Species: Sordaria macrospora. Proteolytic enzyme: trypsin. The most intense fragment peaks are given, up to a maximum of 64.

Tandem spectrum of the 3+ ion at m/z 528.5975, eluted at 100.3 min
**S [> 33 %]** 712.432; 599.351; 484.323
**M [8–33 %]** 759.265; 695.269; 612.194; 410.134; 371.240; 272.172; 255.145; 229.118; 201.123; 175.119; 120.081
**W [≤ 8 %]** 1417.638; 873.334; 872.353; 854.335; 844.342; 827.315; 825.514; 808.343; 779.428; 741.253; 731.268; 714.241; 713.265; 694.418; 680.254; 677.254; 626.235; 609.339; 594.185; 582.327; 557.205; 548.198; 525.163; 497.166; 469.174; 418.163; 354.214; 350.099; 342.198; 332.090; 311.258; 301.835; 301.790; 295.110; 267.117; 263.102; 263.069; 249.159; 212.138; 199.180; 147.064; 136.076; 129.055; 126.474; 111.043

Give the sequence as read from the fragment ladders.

For the precursor at m/z 528.5975 in charge state 3+, the neutral mass is 1582.771 Da.

From the C-terminus, the y series, with water plus one proton (19.018) as its origin:
y1 175.119: +156.101 = R
y2 272.172: +97.053 = P
y3 371.240: +99.068 = V
y4 484.323: +113.083 = L/I
y5 599.351: +115.028 = D
y6 712.432: +113.081 = L/I
y7 825.514: +113.082 = L/I
From: last y ion; to: whole peptide (MH+); difference: 758.26 = an unassigned stretch

Starting from a proton (1.007), the b series reads from the N-terminus:
b ion 350.099: +349.092 = an unassigned stretch
b ion 497.166: +147.067 = F
b ion 612.194: +115.028 = D
b ion 759.265: +147.071 = F
b ion 872.353: +113.088 = L/I

Putting the steps together: [349.092 Da]FDFLLDLVPR. This is not a full sequence. I and L are not distinguished.

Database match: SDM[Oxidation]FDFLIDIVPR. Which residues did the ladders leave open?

349.092 = SDM[Oxidation] (calculated 349.094)
Total: 1582.770 Da calculated, 1582.771 Da from the precursor.

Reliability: 99%
Interpreted peaks:
mz,ion
120.08,immonium F
175.12,y1
201.12,internal ID-CO
229.12,internal ID
255.15,y2-NH3
263.07,internal DM[Oxidation]
263.10,internal FD
267.12,internal M[Oxidation]F-CO
272.17,y2
295.11,internal M[Oxidation]F
332.09,b3-H2O
350.10,b3
354.21,y3-NH3
371.24,y3
410.13,internal DM[Oxidation]F
469.17,a4
484.32,y4
497.17,b4
525.16,internal DM[Oxidation]FD
548.20,b5-CH4SO
557.21,internal M[Oxidation]FDF
582.33,y5-NH3
594.19,b5-H2O
599.35,y5
609.34,y10-NH3(2+)
612.19,b5
694.42,y6-H2O
695.27,b6-CH4SO
712.43,y6
731.27,a6
741.25,b6-H2O
759.27,b6
825.51,y7
854.34,b7-H2O
872.35,b7